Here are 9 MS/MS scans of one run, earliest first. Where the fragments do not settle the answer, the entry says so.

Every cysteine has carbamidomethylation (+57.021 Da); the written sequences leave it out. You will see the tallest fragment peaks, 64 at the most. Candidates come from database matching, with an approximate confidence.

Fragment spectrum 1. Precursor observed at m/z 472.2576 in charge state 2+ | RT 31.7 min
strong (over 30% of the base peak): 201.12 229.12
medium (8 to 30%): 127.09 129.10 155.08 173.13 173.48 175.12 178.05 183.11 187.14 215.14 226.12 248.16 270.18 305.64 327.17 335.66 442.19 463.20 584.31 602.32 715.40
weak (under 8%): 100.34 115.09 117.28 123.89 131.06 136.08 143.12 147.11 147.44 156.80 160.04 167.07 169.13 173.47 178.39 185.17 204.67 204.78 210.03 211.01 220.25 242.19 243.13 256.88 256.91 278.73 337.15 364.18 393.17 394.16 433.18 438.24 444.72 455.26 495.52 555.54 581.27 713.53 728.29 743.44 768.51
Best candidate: DLLEPQTK (prob. 0.60)
Fragment ions: 129.10 [y1-H2O] | 147.11 [y1] | 201.12 [a2] | 215.14 [int(LE-CO)] | 226.12 [int(PQ)] | 229.12 [b2] | 243.13 [int(LE)] | 248.16 [y2] | 327.17 [int(PQT)] | 455.26 [y4-H2O] | 584.31 [y5-H2O] | 602.32 [y5] | 715.40 [y6]

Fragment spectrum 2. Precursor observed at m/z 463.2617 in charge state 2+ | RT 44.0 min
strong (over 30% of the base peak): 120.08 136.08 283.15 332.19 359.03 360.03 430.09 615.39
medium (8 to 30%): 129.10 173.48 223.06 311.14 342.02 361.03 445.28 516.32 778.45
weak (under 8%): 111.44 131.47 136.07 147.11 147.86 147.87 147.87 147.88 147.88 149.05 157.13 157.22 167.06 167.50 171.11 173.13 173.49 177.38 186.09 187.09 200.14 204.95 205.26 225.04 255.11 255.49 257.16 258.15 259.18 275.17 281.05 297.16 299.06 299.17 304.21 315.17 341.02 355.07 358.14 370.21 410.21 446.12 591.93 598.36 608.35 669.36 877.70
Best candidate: unknown

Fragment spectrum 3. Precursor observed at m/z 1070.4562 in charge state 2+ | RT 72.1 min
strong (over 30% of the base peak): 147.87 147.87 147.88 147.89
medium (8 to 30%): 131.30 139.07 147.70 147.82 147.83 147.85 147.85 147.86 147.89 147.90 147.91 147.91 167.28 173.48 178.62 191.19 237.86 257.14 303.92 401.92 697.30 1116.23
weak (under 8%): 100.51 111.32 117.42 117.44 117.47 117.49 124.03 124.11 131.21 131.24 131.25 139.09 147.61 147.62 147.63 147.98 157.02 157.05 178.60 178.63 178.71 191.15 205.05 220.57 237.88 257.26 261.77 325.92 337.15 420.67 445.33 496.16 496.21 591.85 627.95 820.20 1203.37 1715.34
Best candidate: none found

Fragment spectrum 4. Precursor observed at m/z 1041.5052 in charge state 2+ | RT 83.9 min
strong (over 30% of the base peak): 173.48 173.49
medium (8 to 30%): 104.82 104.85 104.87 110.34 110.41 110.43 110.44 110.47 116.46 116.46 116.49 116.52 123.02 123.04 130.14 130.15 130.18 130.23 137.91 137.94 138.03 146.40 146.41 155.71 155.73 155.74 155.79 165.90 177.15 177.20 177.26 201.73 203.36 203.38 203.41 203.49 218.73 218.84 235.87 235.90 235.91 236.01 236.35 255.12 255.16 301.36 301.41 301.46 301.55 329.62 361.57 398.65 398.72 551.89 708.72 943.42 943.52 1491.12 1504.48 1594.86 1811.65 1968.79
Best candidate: unidentified

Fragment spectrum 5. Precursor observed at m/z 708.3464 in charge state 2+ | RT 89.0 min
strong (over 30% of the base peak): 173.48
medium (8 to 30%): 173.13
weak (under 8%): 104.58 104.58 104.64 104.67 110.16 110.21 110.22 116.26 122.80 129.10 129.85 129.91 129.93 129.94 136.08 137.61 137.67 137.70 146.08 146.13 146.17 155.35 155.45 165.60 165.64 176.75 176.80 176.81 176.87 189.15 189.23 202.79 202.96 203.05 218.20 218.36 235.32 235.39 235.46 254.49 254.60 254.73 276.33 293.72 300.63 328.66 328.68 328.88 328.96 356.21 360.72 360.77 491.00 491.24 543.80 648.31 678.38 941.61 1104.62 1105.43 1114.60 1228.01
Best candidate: unassigned

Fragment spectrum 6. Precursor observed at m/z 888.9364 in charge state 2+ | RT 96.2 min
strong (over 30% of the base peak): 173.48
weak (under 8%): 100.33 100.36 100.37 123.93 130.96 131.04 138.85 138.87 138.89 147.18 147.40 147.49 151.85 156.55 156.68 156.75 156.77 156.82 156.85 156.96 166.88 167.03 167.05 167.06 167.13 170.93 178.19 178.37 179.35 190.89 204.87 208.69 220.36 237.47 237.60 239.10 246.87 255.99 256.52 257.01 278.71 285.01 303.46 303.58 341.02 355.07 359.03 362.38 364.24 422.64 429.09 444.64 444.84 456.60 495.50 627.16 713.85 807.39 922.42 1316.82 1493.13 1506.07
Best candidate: VNQTLEGLDLMCDLR (prob. 0.60)
Fragment ions: 807.39 [y6] | 922.42 [y7]

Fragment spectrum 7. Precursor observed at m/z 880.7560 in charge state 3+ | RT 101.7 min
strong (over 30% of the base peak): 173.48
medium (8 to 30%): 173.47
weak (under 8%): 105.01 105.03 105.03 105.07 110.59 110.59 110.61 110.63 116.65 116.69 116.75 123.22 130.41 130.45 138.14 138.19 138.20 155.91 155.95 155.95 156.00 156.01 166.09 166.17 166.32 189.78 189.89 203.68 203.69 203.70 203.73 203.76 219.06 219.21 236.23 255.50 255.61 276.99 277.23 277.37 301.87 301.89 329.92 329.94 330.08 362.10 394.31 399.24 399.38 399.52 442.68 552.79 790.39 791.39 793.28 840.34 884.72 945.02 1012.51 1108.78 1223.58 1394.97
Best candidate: none found

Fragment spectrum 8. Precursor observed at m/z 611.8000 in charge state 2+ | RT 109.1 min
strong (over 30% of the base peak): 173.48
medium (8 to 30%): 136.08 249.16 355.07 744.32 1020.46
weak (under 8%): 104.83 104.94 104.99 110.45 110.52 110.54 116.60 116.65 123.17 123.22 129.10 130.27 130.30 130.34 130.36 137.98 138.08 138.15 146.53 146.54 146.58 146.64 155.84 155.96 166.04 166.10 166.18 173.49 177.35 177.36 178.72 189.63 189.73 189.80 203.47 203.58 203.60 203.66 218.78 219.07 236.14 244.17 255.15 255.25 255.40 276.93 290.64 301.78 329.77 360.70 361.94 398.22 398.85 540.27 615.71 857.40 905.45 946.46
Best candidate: no confident match

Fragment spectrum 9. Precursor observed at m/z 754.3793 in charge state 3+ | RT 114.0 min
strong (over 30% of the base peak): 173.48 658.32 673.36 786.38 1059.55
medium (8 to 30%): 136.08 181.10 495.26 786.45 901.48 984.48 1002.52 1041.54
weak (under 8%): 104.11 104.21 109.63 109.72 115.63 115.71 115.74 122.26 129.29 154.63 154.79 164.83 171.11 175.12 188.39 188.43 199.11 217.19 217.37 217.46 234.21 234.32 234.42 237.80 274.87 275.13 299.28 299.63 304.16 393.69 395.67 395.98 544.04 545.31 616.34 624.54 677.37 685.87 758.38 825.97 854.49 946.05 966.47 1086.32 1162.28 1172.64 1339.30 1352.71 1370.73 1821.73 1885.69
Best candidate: IGVAKADSTVDYGLFEFCIR (prob. 0.40)
Fragment ions: 136.08 [imm Y] | 171.11 [b2] | 175.12 [y1] | 966.47 [y7-H2O] | 984.48 [y7] | 1041.54 [y8]

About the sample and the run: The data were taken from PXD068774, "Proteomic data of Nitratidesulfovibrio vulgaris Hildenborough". Origin (species): Nitratidesulfovibrio vulgaris str. Hildenborough. The study examines how the sulfonamide antibiotic sulfamethoxazole (SMX) affects the physiology and proteome of the sulfate-reducing bacterium Nitratidesulfovibrio vulgaris Hildenborough, which transforms SMX anaerobically. Triplicate cultures grown on hydrogen plus acetate with sulfate, with or without 100 µM SMX, and SMX cultures grown with lactate and sulfate were harvested in stationary phase for label-free shotgun proteomics. Cell pellets freeze-thaw lysed, deoxycholate, DTT/IAA, in-solution trypsin digestion, BSA spike, C18 ziptip desalting; nanoLC C18 120-min gradient, Orbitrap Fusion positive mode, CID MS2 in ion trap, label-free. Sample conditions: strain: Hildenborough DSM 644; material: whole cell pellet; treatment: no sulfamethoxazole; dose: 0 µM; medium: hydrogen, acetate, sulfate; time: day 31, late stationary phase; extract: tryptic digest of crude extract. Digestion: trypsin. Recorded with HCD fragmentation (instrument: Orbitrap Fusion).